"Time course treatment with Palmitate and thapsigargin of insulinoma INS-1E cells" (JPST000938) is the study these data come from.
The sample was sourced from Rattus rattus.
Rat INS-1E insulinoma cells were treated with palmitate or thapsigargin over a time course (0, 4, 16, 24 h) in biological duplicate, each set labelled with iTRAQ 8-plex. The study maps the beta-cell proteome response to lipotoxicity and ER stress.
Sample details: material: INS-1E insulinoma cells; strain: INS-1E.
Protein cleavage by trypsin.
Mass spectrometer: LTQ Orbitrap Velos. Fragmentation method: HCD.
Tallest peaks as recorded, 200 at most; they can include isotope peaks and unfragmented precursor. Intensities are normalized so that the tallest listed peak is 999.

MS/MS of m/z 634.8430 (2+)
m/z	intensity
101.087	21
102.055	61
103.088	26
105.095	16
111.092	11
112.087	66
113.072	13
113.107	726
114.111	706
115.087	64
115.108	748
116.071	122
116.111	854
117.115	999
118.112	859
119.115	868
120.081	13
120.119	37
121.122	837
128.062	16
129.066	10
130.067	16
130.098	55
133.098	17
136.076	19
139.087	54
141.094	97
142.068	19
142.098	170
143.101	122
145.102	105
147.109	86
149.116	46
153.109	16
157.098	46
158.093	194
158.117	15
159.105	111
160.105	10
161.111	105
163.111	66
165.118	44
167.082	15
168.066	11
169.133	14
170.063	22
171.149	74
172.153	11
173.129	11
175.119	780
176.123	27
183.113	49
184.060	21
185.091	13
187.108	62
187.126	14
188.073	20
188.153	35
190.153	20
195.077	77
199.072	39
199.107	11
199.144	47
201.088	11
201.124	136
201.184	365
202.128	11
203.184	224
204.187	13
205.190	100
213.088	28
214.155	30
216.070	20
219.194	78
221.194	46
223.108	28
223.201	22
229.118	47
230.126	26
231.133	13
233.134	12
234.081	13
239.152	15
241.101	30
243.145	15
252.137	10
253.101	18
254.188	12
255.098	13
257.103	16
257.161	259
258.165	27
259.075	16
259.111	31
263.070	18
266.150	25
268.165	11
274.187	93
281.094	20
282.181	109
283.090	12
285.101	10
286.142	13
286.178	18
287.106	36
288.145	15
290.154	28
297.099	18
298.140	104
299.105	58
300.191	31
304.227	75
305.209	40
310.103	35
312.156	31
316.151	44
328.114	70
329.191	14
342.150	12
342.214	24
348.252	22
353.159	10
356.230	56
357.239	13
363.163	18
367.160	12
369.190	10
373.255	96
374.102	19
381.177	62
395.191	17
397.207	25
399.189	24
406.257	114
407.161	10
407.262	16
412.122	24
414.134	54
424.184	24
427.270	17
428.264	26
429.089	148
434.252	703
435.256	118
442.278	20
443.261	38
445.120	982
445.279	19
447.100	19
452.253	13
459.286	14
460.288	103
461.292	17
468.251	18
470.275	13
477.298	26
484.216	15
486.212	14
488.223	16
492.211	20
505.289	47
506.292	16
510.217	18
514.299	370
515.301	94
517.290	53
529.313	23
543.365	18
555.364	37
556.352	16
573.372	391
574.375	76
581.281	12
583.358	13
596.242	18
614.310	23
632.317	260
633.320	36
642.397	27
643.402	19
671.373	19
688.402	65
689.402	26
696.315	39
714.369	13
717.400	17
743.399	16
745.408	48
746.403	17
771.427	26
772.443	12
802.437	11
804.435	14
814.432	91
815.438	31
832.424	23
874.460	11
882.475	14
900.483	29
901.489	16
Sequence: [+304.2054]-EM[+15.9949]DLSVVR - very strong, 99%
Modifications: an iTRAQ 8-plex tag on the N-terminus and oxidation on M2; Molecular formula: C46[13C]7H93N14[15N]O18S; Monoisotopic mass: 1267.6749 Da; Intensity explained: 62%; Bond coverage: 7 of 7; Protein match: Nuclear factor NF-kappa-B p105 subunit (Nfkb1, Q63369); Position in protein: 205-212; Neutral mass: 1267.671 Da; Residues whose order the peaks leave open: none
Labelled peaks:
immonium E	102.055
immonium R-NH3	112.087
reporter ion	113.107
reporter ion	114.111
reporter ion	115.108
reporter ion	116.111
reporter ion	117.115
reporter ion	118.112
reporter ion	119.115
reporter ion	120.119
reporter ion	121.122
y1-NH3+	158.093
y1+	175.119
y1+ isotope	176.123
y2-NH3+	257.161
y2-NH3+ isotope	258.165
internal SVV-H2O	268.165
y2+	274.187
internal LSV-H2O	282.181
internal SVV	286.178
internal DLS-H2O	298.140
internal LSV	300.191
intact tag	305.209
internal DLS	316.151
y3-NH3+	356.230
y3-NH3+ isotope	357.239
y3+	373.255
a1+	406.257
a1+ isotope	407.262
b1+	434.252
b1+ isotope	435.256
y4-H2O+	442.278
y4-NH3+	443.261
y4+	460.288
y4+ isotope	461.292
b2-CH4SO+	517.290
y5-H2O+	555.364
y5+	573.372
y5+ isotope	574.375
b3-CH4SO+	632.317
b3-CH4SO+ isotope	633.320
y6-NH3+	671.373
y6+	688.402
y6+ isotope	689.402
b3+	696.315
b4-CH4SO+	745.408
b4-CH4SO+ isotope	746.403
y7-CH4SO+	771.427
b5-CH4SO+	832.424